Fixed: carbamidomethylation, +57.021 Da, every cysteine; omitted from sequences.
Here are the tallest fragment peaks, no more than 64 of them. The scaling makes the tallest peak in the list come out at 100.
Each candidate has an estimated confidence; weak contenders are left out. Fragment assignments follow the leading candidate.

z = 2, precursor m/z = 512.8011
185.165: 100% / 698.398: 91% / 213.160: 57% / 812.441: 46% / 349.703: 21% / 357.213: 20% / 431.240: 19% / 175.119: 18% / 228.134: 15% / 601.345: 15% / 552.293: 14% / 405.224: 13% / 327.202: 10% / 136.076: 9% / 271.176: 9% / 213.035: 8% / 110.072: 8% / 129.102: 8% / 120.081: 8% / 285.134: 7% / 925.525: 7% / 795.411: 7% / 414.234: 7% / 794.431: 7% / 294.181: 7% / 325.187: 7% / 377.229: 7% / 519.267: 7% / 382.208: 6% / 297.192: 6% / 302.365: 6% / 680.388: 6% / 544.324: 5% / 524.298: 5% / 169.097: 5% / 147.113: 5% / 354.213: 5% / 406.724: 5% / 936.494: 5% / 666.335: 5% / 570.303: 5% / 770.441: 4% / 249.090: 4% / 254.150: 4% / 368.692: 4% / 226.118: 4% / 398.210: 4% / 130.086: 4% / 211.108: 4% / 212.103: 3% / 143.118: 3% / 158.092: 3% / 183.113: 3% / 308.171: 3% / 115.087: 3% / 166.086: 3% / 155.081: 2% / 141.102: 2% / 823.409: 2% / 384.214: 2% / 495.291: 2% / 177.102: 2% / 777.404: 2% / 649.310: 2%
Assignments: imm. H = 110.072, imm. F = 120.081, y_1-H2O = 129.102, y_1-NH3 = 130.086, y_1 = 147.113, internal PG = 155.081, a_2 = 185.165, internal NP = 212.103, b_2 = 213.160, internal LN = 228.134, internal HF = 285.134, y_2 = 294.181, internal GLH = 308.171, internal LNP = 325.187, b_3 = 327.202, y_6^2 = 349.703, internal LNPG = 382.208, y_7-NH3^2 = 398.210, internal PGLH = 405.224, y_7^2 = 406.724, y_3 = 431.240, y_4 = 544.324, internal PGLHF = 552.293, y_5 = 601.345, y_6 = 698.398, y_7-NH3 = 795.411, y_7 = 812.441, y_8 = 925.525
ID: VLNPGLHFK
Est. probability: 99%
Lower-ranked matches: none found
PTMs: none
Formula: C49H77N13O11
Explained intensity: 72%
Bond coverage: 8 of 8
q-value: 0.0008
Order not fixed by the main ion series: none

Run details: Sample origin: Legionella pneumophila. The digestion used trypsin. Instrument: Q Exactive (fragmentation by HCD).